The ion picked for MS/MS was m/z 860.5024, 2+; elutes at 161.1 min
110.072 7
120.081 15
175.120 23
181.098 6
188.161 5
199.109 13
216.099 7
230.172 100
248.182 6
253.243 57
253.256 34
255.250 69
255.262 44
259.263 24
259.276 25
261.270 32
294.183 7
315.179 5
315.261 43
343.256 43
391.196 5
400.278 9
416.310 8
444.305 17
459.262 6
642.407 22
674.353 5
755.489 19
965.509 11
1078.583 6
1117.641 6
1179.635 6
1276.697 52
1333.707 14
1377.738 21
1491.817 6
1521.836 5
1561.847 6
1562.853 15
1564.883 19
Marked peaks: 175.120 y1 +R, 391.196 y3 +SE, 965.509 y8, 1078.583 y9 +I, 1179.635 y10 +T, 1276.697 y11 +P, 1377.738 y12 +T, 343.256 b1 +(+229.16)-L, 444.305 b2 +T, 642.407 b4 +PT, 755.489 b5 +I, 1117.641 b8 +FSQ, 315.261 a1, 416.310 a2, 459.262 int PTIF, 674.353 int PTIFSQ, 120.081 F immonium, 230.172 cleaved tag
Candidate sequences:
#1 (+229.16)-LTPTIFSQIVSER	99%
Molecular formula: C75[13C]4H131N18[15N]O23
Error: +7.7 ppm
Matched intensity: 49%
Bonds covered: 8 of 12
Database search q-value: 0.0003
Protein match: Cytosol aminopeptidase (MGAL_10B092340A, A0A8B6DRY9)
Protein's organism: Mytilus galloprovincialis
Neutral mass: 1718.990 Da
Stretches of unproven order: F6-Q8, I9-V10, S11-E12

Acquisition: Taxon: Mytilus galloprovincialis. Sample conditions: material: oocytes; multiplexed conditions: seawater control, DMSO 1.5 M, ethylene glycol 1.5 M, each cryoprotectant with flash freezing or monitored slow freezing; fraction: 8. The peptides come from proteins digested with trypsin. Instrument = LTQ Orbitrap Elite.